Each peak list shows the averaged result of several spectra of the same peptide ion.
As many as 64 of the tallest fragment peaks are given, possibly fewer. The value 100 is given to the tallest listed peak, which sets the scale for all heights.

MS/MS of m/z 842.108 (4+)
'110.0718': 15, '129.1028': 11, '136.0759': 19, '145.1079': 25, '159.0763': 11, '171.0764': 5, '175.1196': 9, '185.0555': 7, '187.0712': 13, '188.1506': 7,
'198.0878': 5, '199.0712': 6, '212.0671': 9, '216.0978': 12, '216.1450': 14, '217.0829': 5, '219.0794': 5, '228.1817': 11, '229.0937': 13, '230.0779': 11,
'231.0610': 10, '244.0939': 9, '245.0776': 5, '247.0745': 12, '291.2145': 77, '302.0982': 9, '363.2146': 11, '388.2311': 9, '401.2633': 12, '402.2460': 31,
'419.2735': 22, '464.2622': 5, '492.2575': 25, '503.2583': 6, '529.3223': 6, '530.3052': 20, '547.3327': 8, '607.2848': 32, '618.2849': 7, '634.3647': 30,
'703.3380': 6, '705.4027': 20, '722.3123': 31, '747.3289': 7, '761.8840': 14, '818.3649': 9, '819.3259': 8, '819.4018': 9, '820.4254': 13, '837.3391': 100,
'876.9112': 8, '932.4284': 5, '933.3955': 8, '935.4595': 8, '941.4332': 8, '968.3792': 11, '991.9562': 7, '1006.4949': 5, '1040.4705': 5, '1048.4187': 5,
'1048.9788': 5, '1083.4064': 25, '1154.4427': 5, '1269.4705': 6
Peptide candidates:
1. [iTRAQ4plex]-AFEDDDMDADNTEDDK[iTRAQ4plex]DEADDASQQK[iTRAQ4plex]: very strong
Mods: an iTRAQ 4-plex tag on the N-terminus, an iTRAQ 4-plex tag on K16 and an iTRAQ 4-plex tag on K26
Elemental formula: C126[13C]9H205N34[15N]3O61S
Theoretical neutral mass: 3364.4010 Da
Matched intensity: 83%
Bond coverage: 23 of 25
Protein's organism: Plasmodium falciparum
Annotated peaks: tag ion = 145.1079, internal-AS = 159.0763, internal-DA = 187.0712, a1 = 188.1506, internal-NT-H2O = 198.0878, internal-NT = 216.0978, b1 = 216.1450, internal-ED-CO = 217.0829, internal-DM-CO = 219.0794, internal-DN = 230.0779, internal-DD = 231.0610, internal-ED = 245.0776, internal-DM = 247.0745, y1 = 291.2145, internal-DAD = 302.0982, b2 = 363.2146, internal-DK[iTRAQ4plex] = 388.2311, y2-H2O = 401.2633, y2-NH3 = 402.2460, y2 = 419.2735, a3 = 464.2622, b3 = 492.2575, internal-DDK[iTRAQ4plex] = 503.2583, y3-H2O = 529.3223, y3-NH3 = 530.3052, y3 = 547.3327, b4 = 607.2848, internal-DDK[iTRAQ4plex]D = 618.2849, y4 = 634.3647, y5 = 705.4027, b5 = 722.3123, y11++ = 761.8840, b6-H2O = 819.3259, y12++ = 819.4018, y6 = 820.4254, b6 = 837.3391, y13++ = 876.9112, y14-H2O++ = 932.4284, y7 = 935.4595, y14++ = 941.4332, b7 = 968.3792, y15++ = 991.9562, y8 = 1006.4949, y16-NH3++ = 1040.4705, y16++ = 1048.9788, b8 = 1083.4064, b9 = 1154.4427, b10 = 1269.4705

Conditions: This sample is of Plasmodium falciparum origin. MS2 fragmentation method: HCD.